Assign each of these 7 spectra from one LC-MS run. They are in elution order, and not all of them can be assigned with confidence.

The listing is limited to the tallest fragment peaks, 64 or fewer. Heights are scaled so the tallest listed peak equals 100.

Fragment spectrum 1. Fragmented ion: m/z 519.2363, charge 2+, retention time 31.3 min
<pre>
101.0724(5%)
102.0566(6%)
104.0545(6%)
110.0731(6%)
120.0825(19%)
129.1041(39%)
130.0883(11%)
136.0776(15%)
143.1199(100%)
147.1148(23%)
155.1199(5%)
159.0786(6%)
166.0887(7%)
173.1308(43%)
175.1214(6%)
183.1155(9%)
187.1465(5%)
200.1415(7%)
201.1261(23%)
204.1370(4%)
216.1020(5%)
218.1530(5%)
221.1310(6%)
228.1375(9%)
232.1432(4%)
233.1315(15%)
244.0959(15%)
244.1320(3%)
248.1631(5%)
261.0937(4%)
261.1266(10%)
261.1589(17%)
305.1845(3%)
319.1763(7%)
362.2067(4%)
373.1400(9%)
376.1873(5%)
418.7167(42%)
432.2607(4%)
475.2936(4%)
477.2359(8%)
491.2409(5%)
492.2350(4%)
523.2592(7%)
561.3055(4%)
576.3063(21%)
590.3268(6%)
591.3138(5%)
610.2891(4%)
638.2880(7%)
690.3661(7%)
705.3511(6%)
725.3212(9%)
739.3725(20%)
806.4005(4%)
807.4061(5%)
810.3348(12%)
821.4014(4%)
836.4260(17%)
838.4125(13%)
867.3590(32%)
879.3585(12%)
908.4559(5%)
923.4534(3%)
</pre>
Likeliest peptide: LGGD(cam)DFDNK
Probability correct: 0.55
Next best: (cam)-LGGDDFDNK - 0.10
Precursor neutral mass: 1036.458 Da
Fragment annotation (first sequence):
<pre>
101.0724(5%) = n/a
102.0566(6%) = n/a
104.0545(6%) = n/a
110.0731(6%) = n/a
120.0825(19%) = Imm-F
129.1041(39%) = y1-H2O
130.0883(11%) = y1-NH3
136.0776(15%) = n/a
143.1199(100%) = a2
147.1148(23%) = y1
155.1199(5%) = n/a
159.0786(6%) = n/a
166.0887(7%) = n/a
173.1308(43%) = n/a
175.1214(6%) = n/a
183.1155(9%) = n/a
187.1465(5%) = n/a
200.1415(7%) = a3
201.1261(23%) = n/a
204.1370(4%) = n/a
216.1020(5%) = n/a
218.1530(5%) = n/a
221.1310(6%) = n/a
228.1375(9%) = b3
232.1432(4%) = n/a
233.1315(15%) = n/a
244.0959(15%) = n/a
244.1320(3%) = y2-NH3
248.1631(5%) = n/a
261.0937(4%) = n/a
261.1266(10%) = n/a
261.1589(17%) = y2
305.1845(3%) = n/a
319.1763(7%) = n/a
362.2067(4%) = n/a
373.1400(9%) = n/a
376.1873(5%) = y3
418.7167(42%) = n/a
432.2607(4%) = n/a
475.2936(4%) = n/a
477.2359(8%) = n/a
491.2409(5%) = n/a
492.2350(4%) = n/a
523.2592(7%) = y4
561.3055(4%) = n/a
576.3063(21%) = n/a
590.3268(6%) = n/a
591.3138(5%) = n/a
610.2891(4%) = n/a
638.2880(7%) = y5
690.3661(7%) = n/a
705.3511(6%) = n/a
725.3212(9%) = n/a
739.3725(20%) = n/a
806.4005(4%) = n/a
807.4061(5%) = n/a
810.3348(12%) = y6
821.4014(4%) = n/a
836.4260(17%) = n/a
838.4125(13%) = n/a
867.3590(32%) = y7
879.3585(12%) = n/a
908.4559(5%) = n/a
923.4534(3%) = n/a
</pre>

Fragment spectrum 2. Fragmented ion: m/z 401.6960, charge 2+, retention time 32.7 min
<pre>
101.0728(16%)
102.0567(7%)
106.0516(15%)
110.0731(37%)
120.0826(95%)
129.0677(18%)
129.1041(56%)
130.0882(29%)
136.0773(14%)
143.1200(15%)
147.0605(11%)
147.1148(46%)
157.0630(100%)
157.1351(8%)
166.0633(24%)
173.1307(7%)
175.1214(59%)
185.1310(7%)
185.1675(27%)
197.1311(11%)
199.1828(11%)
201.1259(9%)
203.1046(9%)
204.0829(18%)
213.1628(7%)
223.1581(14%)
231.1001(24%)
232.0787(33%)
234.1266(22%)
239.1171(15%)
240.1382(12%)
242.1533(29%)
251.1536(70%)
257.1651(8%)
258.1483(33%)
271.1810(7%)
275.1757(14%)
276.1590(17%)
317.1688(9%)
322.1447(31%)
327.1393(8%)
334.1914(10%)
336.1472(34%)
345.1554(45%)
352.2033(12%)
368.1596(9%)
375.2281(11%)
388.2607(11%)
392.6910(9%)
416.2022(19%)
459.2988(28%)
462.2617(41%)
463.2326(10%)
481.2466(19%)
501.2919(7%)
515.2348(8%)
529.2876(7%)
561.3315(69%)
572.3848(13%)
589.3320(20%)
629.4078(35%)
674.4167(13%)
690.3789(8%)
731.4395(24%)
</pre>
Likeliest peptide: LHTEFS(-h2o)S
Probability correct: 0.85
Next best: LHTEFSS(-h2o) - 0.05
PTMs: dehydration on S6
Chemical formula: C36H51N9O12
Precursor neutral mass: 801.377 Da
Fragment annotation (first sequence):
<pre>
101.0728(16%) = n/a
102.0567(7%) = Imm-E
106.0516(15%) = y1
110.0731(37%) = Imm-H
120.0826(95%) = Imm-F
129.0677(18%) = n/a
129.1041(56%) = n/a
130.0882(29%) = n/a
136.0773(14%) = n/a
143.1200(15%) = n/a
147.0605(11%) = n/a
147.1148(46%) = n/a
157.0630(100%) = y2-H2O
157.1351(8%) = n/a
166.0633(24%) = n/a
173.1307(7%) = n/a
175.1214(59%) = n/a
185.1310(7%) = n/a
185.1675(27%) = n/a
197.1311(11%) = n/a
199.1828(11%) = n/a
201.1259(9%) = n/a
203.1046(9%) = n/a
204.0829(18%) = n/a
213.1628(7%) = n/a
223.1581(14%) = a2
231.1001(24%) = n/a
232.0787(33%) = n/a
234.1266(22%) = n/a
239.1171(15%) = n/a
240.1382(12%) = n/a
242.1533(29%) = n/a
251.1536(70%) = b2
257.1651(8%) = n/a
258.1483(33%) = n/a
271.1810(7%) = n/a
275.1757(14%) = n/a
276.1590(17%) = n/a
317.1688(9%) = n/a
322.1447(31%) = y3
327.1393(8%) = n/a
334.1914(10%) = b3-H2O
336.1472(34%) = y6-H2O++
345.1554(45%) = y6++
352.2033(12%) = b3
368.1596(9%) = internal HTE
375.2281(11%) = n/a
388.2607(11%) = n/a
392.6910(9%) = p-H2O++
416.2022(19%) = n/a
459.2988(28%) = n/a
462.2617(41%) = n/a
463.2326(10%) = b4-H2O
481.2466(19%) = b4
501.2919(7%) = n/a
515.2348(8%) = internal HTEF
529.2876(7%) = n/a
561.3315(69%) = n/a
572.3848(13%) = n/a
589.3320(20%) = n/a
629.4078(35%) = n/a
674.4167(13%) = n/a
690.3789(8%) = n/a
731.4395(24%) = n/a
</pre>

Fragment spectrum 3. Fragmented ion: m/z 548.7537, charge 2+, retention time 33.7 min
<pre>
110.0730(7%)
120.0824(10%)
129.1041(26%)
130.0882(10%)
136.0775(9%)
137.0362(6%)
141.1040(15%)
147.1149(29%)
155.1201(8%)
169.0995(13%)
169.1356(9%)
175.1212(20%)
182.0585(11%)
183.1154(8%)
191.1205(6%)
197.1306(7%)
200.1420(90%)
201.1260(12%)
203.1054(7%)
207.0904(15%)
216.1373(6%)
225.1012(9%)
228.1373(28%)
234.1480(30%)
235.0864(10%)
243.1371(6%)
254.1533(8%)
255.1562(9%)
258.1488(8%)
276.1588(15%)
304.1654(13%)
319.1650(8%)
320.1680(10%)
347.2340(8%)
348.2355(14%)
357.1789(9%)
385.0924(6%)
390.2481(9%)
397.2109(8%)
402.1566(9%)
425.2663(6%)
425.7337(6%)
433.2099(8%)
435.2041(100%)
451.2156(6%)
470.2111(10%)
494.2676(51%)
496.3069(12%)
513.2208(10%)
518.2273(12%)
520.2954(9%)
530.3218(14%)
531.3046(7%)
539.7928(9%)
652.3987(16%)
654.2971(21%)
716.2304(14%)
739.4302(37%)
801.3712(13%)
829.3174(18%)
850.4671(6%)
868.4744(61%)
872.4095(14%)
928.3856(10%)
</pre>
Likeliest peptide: AH(ox)AFC(cam)PYSK
Probability correct: 0.75
Next best: none
Precursor neutral mass: 1095.493 Da
Fragment annotation:
<pre>
110.0730(7%) = Imm-H
120.0824(10%) = Imm-F
129.1041(26%) = y1-H2O
130.0882(10%) = y1-NH3
136.0775(9%) = Imm-Y
137.0362(6%) = n/a
141.1040(15%) = n/a
147.1149(29%) = y1
155.1201(8%) = n/a
169.0995(13%) = n/a
169.1356(9%) = n/a
175.1212(20%) = n/a
182.0585(11%) = n/a
183.1154(8%) = n/a
191.1205(6%) = n/a
197.1306(7%) = n/a
200.1420(90%) = n/a
201.1260(12%) = n/a
203.1054(7%) = n/a
207.0904(15%) = b2-H2O
216.1373(6%) = y2-H2O
225.1012(9%) = b2
228.1373(28%) = n/a
234.1480(30%) = y2
235.0864(10%) = n/a
243.1371(6%) = n/a
254.1533(8%) = n/a
255.1562(9%) = n/a
258.1488(8%) = n/a
276.1588(15%) = n/a
304.1654(13%) = n/a
319.1650(8%) = n/a
320.1680(10%) = n/a
347.2340(8%) = n/a
348.2355(14%) = n/a
357.1789(9%) = n/a
385.0924(6%) = n/a
390.2481(9%) = n/a
397.2109(8%) = y3
402.1566(9%) = n/a
425.2663(6%) = n/a
425.7337(6%) = n/a
433.2099(8%) = n/a
435.2041(100%) = n/a
451.2156(6%) = n/a
470.2111(10%) = n/a
494.2676(51%) = y4
496.3069(12%) = n/a
513.2208(10%) = n/a
518.2273(12%) = n/a
520.2954(9%) = n/a
530.3218(14%) = n/a
531.3046(7%) = n/a
539.7928(9%) = n/a
652.3987(16%) = n/a
654.2971(21%) = y5
716.2304(14%) = n/a
739.4302(37%) = n/a
801.3712(13%) = y6
829.3174(18%) = n/a
850.4671(6%) = n/a
868.4744(61%) = n/a
872.4095(14%) = y7
928.3856(10%) = n/a
</pre>

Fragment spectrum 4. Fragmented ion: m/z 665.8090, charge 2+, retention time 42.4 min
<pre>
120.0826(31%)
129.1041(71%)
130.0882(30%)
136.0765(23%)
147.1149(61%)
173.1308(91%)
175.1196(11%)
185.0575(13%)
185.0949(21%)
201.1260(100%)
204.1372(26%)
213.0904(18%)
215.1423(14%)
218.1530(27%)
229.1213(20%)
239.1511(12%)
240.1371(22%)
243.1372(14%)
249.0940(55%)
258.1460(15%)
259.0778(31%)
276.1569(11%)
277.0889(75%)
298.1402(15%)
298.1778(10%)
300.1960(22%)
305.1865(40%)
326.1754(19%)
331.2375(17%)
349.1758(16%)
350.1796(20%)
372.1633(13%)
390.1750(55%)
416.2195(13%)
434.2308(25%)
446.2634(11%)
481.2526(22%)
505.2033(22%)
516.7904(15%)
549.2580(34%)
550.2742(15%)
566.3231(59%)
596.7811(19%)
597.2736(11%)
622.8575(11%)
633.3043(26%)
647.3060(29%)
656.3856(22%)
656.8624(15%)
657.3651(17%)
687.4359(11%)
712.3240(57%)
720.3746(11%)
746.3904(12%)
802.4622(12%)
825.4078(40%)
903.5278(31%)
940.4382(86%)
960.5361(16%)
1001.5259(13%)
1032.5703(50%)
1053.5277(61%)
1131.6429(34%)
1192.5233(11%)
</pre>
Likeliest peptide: M(ox)ELDLYDETGK isolated at M+1
Probability correct: 0.99
Next best: none
PTMs: oxidation on M1
Chemical formula: C56H88N12O23S
Precursor neutral mass: 1329.603 Da (M+1 peak)
Fragment annotation:
<pre>
120.0826(31%) = n/a
129.1041(71%) = y1-H2O
130.0882(30%) = y1-NH3
136.0765(23%) = Imm-Y
147.1149(61%) = y1
173.1308(91%) = n/a
175.1196(11%) = n/a
185.0575(13%) = n/a
185.0949(21%) = n/a
201.1260(100%) = internal LD-CO
204.1372(26%) = y2
213.0904(18%) = b2-CH4SO
215.1423(14%) = internal EL-CO
218.1530(27%) = n/a
229.1213(20%) = internal LD
239.1511(12%) = n/a
240.1371(22%) = n/a
243.1372(14%) = internal EL
249.0940(55%) = a2
258.1460(15%) = n/a
259.0778(31%) = b2-H2O
276.1569(11%) = n/a
277.0889(75%) = b2
298.1402(15%) = n/a
298.1778(10%) = n/a
300.1960(22%) = n/a
305.1865(40%) = y3
326.1754(19%) = b3-CH4SO
331.2375(17%) = n/a
349.1758(16%) = n/a
350.1796(20%) = n/a
372.1633(13%) = b3-H2O
390.1750(55%) = b3
416.2195(13%) = y4-H2O
434.2308(25%) = y4
446.2634(11%) = n/a
481.2526(22%) = n/a
505.2033(22%) = b4
516.7904(15%) = n/a
549.2580(34%) = y5
550.2742(15%) = n/a
566.3231(59%) = n/a
596.7811(19%) = n/a
597.2736(11%) = n/a
622.8575(11%) = n/a
633.3043(26%) = p-CH4SO++
647.3060(29%) = n/a
656.3856(22%) = n/a
656.8624(15%) = n/a
657.3651(17%) = n/a
687.4359(11%) = n/a
712.3240(57%) = y6
720.3746(11%) = n/a
746.3904(12%) = n/a
802.4622(12%) = n/a
825.4078(40%) = y7
903.5278(31%) = n/a
940.4382(86%) = y8
960.5361(16%) = n/a
1001.5259(13%) = n/a
1032.5703(50%) = n/a
1053.5277(61%) = y9
1131.6429(34%) = n/a
1192.5233(11%) = n/a
</pre>

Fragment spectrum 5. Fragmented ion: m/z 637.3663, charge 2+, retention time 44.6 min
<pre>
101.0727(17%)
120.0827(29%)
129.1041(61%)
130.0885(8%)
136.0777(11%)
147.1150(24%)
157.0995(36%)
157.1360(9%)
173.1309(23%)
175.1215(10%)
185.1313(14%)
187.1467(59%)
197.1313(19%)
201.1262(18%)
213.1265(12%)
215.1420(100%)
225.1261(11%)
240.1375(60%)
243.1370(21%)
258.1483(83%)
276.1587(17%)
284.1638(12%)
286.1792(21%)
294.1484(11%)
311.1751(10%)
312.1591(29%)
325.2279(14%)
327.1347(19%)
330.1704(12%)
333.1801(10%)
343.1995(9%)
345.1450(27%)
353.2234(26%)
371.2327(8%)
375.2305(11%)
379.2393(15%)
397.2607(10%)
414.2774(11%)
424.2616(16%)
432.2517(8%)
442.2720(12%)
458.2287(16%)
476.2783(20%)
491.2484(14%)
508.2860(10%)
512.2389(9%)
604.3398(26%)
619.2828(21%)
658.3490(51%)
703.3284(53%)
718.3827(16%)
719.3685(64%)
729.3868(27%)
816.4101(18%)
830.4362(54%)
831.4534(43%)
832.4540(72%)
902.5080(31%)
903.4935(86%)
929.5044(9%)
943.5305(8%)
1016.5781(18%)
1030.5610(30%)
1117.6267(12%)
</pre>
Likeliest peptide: GVTLALN(deam)QTVEK
Probability correct: 0.98
Next best: none
PTMs: deamidation on N7
Chemical formula: C55H96N14O20
Precursor neutral mass: 1272.718 Da
Fragment annotation:
<pre>
101.0727(17%) = Imm-Q
120.0827(29%) = n/a
129.1041(61%) = a2
130.0885(8%) = y1-NH3
136.0777(11%) = n/a
147.1150(24%) = y1
157.0995(36%) = b2
157.1360(9%) = internal LA-CO
173.1309(23%) = internal VT-CO
175.1215(10%) = n/a
185.1313(14%) = internal LA
187.1467(59%) = internal TL-CO
197.1313(19%) = internal TL-H2O
201.1262(18%) = internal VT
213.1265(12%) = n/a
215.1420(100%) = internal TL
225.1261(11%) = n/a
240.1375(60%) = b3-H2O
243.1370(21%) = n/a
258.1483(83%) = b3
276.1587(17%) = y2
284.1638(12%) = n/a
286.1792(21%) = internal TLA
294.1484(11%) = n/a
311.1751(10%) = n/a
312.1591(29%) = internal TVE-H2O
325.2279(14%) = n/a
327.1347(19%) = internal N(deam)QT-H2O
330.1704(12%) = internal TVE
333.1801(10%) = n/a
343.1995(9%) = n/a
345.1450(27%) = internal N(deam)QT
353.2234(26%) = b4-H2O
371.2327(8%) = b4
375.2305(11%) = y3
379.2393(15%) = n/a
397.2607(10%) = n/a
414.2774(11%) = a5
424.2616(16%) = b5-H2O
432.2517(8%) = n/a
442.2720(12%) = b5
458.2287(16%) = internal LN(deam)QT
476.2783(20%) = y4
491.2484(14%) = n/a
508.2860(10%) = n/a
512.2389(9%) = n/a
604.3398(26%) = y5
619.2828(21%) = n/a
658.3490(51%) = n/a
703.3284(53%) = n/a
718.3827(16%) = n/a
719.3685(64%) = y6
729.3868(27%) = n/a
816.4101(18%) = n/a
830.4362(54%) = n/a
831.4534(43%) = n/a
832.4540(72%) = y7
902.5080(31%) = n/a
903.4935(86%) = y8
929.5044(9%) = n/a
943.5305(8%) = n/a
1016.5781(18%) = y9
1030.5610(30%) = n/a
1117.6267(12%) = y10
</pre>

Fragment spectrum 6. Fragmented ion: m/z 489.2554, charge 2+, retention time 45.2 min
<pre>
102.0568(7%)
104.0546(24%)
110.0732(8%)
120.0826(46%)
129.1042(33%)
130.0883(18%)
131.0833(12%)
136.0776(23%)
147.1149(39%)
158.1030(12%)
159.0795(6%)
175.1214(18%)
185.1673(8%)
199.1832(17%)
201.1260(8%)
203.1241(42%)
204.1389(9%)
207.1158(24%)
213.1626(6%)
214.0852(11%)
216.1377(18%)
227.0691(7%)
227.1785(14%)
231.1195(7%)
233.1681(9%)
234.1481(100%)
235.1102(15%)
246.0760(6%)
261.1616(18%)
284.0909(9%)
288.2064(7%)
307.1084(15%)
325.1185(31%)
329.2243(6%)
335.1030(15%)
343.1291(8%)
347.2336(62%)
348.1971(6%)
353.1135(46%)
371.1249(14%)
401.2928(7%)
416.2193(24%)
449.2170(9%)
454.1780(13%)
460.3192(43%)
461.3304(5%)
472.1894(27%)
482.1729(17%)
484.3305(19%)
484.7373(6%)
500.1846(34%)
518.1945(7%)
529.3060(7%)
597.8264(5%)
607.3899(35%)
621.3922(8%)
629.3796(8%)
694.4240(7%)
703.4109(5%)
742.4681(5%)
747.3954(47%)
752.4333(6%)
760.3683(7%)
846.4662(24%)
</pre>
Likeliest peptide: EN(-nh3)GSFLLSK
Probability correct: 0.70
Next best: none
Precursor neutral mass: 976.496 Da
Fragment annotation:
<pre>
102.0568(7%) = a1
104.0546(24%) = n/a
110.0732(8%) = n/a
120.0826(46%) = Imm-F
129.1042(33%) = y1-H2O
130.0883(18%) = y1-NH3
131.0833(12%) = n/a
136.0776(23%) = n/a
147.1149(39%) = y1
158.1030(12%) = n/a
159.0795(6%) = n/a
175.1214(18%) = n/a
185.1673(8%) = n/a
199.1832(17%) = internal LL-CO
201.1260(8%) = internal LS
203.1241(42%) = n/a
204.1389(9%) = n/a
207.1158(24%) = internal SF-CO
213.1626(6%) = n/a
214.0852(11%) = n/a
216.1377(18%) = y2-H2O
227.0691(7%) = b2
227.1785(14%) = internal LL
231.1195(7%) = n/a
233.1681(9%) = internal FL-CO
234.1481(100%) = y2
235.1102(15%) = internal SF
246.0760(6%) = n/a
261.1616(18%) = internal FL
284.0909(9%) = b3
288.2064(7%) = n/a
307.1084(15%) = n/a
325.1185(31%) = n/a
329.2243(6%) = y3-H2O
335.1030(15%) = n/a
343.1291(8%) = a4
347.2336(62%) = y3
348.1971(6%) = internal SFL
353.1135(46%) = b4-H2O
371.1249(14%) = b4
401.2928(7%) = n/a
416.2193(24%) = y8-NH3++
449.2170(9%) = n/a
454.1780(13%) = n/a
460.3192(43%) = y4
461.3304(5%) = n/a
472.1894(27%) = n/a
482.1729(17%) = n/a
484.3305(19%) = n/a
484.7373(6%) = n/a
500.1846(34%) = b5-H2O
518.1945(7%) = b5
529.3060(7%) = n/a
597.8264(5%) = n/a
607.3899(35%) = y5
621.3922(8%) = n/a
629.3796(8%) = n/a
694.4240(7%) = y6
703.4109(5%) = n/a
742.4681(5%) = n/a
747.3954(47%) = n/a
752.4333(6%) = n/a
760.3683(7%) = n/a
846.4662(24%) = n/a
</pre>

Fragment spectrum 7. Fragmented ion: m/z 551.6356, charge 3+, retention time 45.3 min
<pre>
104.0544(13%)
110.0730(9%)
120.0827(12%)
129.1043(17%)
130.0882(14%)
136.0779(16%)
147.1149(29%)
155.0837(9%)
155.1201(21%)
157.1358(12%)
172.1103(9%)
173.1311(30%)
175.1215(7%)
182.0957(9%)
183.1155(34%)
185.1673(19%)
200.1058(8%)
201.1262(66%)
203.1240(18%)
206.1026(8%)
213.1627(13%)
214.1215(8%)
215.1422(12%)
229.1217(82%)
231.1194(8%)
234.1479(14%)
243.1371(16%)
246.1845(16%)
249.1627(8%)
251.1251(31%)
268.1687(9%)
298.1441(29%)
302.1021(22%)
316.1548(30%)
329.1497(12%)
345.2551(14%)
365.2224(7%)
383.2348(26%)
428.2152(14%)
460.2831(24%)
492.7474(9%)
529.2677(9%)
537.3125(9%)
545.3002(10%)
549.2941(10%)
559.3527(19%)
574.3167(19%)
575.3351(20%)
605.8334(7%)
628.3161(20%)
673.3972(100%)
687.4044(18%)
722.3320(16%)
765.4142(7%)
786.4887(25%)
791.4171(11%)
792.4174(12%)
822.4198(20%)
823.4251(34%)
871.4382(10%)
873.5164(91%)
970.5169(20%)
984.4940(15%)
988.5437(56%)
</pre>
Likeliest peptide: QAIELIDQIHQESK isolated at M+1
Probability correct: 0.90
Next best: none
PTMs: none
Chemical formula: C71H118N20O25
Precursor neutral mass: 1651.885 Da (M+1 peak)
Fragment annotation:
<pre>
104.0544(13%) = n/a
110.0730(9%) = Imm-H
120.0827(12%) = n/a
129.1043(17%) = y1-H2O
130.0882(14%) = y1-NH3
136.0779(16%) = n/a
147.1149(29%) = y1
155.0837(9%) = n/a
155.1201(21%) = n/a
157.1358(12%) = n/a
172.1103(9%) = a2
173.1311(30%) = n/a
175.1215(7%) = n/a
182.0957(9%) = b2-H2O
183.1155(34%) = n/a
185.1673(19%) = n/a
200.1058(8%) = b2
201.1262(66%) = n/a
203.1240(18%) = n/a
206.1026(8%) = n/a
213.1627(13%) = n/a
214.1215(8%) = n/a
215.1422(12%) = n/a
229.1217(82%) = n/a
231.1194(8%) = n/a
234.1479(14%) = y2
243.1371(16%) = n/a
246.1845(16%) = n/a
249.1627(8%) = n/a
251.1251(31%) = n/a
268.1687(9%) = n/a
298.1441(29%) = n/a
302.1021(22%) = n/a
316.1548(30%) = n/a
329.1497(12%) = n/a
345.2551(14%) = n/a
365.2224(7%) = n/a
383.2348(26%) = n/a
428.2152(14%) = n/a
460.2831(24%) = n/a
492.7474(9%) = y8++
529.2677(9%) = n/a
537.3125(9%) = b5-H2O
545.3002(10%) = p-H2O+++
549.2941(10%) = y9++
559.3527(19%) = n/a
574.3167(19%) = n/a
575.3351(20%) = n/a
605.8334(7%) = y10++
628.3161(20%) = y5
673.3972(100%) = n/a
687.4044(18%) = n/a
722.3320(16%) = n/a
765.4142(7%) = n/a
786.4887(25%) = n/a
791.4171(11%) = n/a
792.4174(12%) = n/a
822.4198(20%) = n/a
823.4251(34%) = n/a
871.4382(10%) = n/a
873.5164(91%) = n/a
970.5169(20%) = n/a
984.4940(15%) = y8
988.5437(56%) = n/a
</pre>

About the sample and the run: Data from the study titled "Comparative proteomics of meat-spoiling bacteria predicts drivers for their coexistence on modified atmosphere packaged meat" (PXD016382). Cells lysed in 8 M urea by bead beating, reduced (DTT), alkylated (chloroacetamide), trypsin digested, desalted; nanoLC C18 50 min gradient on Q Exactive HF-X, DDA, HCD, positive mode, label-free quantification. The sample: material: bacterial cells; medium: meat simulation medium; time: exponential growth phase. Cleavage enzyme: trypsin. Recorded with HCD fragmentation (instrument: Q Exactive HF-X).